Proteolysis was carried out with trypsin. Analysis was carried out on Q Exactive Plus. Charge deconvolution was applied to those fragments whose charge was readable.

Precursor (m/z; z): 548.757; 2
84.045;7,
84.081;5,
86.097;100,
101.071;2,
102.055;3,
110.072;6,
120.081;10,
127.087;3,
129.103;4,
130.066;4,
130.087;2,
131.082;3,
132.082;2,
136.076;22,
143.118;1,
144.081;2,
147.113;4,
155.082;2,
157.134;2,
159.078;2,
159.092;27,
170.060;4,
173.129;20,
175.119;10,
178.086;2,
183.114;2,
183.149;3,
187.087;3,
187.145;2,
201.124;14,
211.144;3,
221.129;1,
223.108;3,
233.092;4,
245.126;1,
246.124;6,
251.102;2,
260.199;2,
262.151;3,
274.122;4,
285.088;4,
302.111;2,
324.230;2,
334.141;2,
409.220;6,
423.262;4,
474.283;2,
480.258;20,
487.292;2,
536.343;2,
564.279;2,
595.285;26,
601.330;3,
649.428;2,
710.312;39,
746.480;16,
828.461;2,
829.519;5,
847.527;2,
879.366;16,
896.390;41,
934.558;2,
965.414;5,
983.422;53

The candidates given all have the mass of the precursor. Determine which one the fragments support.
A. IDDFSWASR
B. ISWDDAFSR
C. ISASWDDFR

Chosen: B (ISWDDAFSR). The counts of b and y ions that match are 3 for A, 9 for B and 4 for C.

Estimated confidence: 99%
Ion assignments:
  86.097 imm L/I
  983.422 y8
  896.390 y7
  710.312 y6
  159.092 imm W
  595.285 y5
  173.129 a2
  480.258 y4
  879.366 y7-NH3
  201.124 b2
  120.081 imm F
  175.119 y1
  409.220 y3
  965.414 y8-H2O
  262.151 y2
  302.111 internal-WD
  334.141 internal-DAF
  183.114 b2-H2O
  245.126 y2-NH3